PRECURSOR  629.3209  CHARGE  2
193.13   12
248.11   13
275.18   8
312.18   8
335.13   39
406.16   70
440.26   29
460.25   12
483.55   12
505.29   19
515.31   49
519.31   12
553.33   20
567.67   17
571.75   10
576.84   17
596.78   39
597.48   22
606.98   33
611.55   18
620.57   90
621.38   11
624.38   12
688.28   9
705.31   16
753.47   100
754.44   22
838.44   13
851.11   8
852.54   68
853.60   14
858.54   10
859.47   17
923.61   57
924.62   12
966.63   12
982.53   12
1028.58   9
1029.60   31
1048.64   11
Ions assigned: 193.13 [a1], 312.18 [y2], 335.13 [b2], 406.16 [b3], 440.26 [y3], 505.29 [b4], 519.31 [y9²⁺], 553.33 [y4], 620.57 [precursor-H2O²⁺], 624.38 [y5], 688.28 [b6-NH3], 705.31 [b6], 753.47 [y6], 754.44 [y6 M+1], 852.54 [y7], 853.60 [y7 M+1], 923.61 [y8], 924.62 [y8 M+1]
Assignment: [Carbamidomethyl]-YNAVEAIQHR
Estimated probability: 80%
Other possibilities: something else - 20%
Precursor neutral mass: 1256.627 Da

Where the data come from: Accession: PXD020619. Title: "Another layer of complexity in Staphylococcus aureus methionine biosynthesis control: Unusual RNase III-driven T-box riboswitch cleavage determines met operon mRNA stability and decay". Origin (species): Staphylococcus aureus subsp. aureus str. Newman. Sample details: strain: Newman; material: cells; medium: chemically defined medium without methionine; treatment: methionine addition after methionine deprivation; dose: 10 mM methionine; time: 60 min after methionine addition; method: Orbitrap Elite, label-free. The digesting enzyme was trypsin. Fragmentation | CID. Fragment m/z values are accurate only to about 0.5.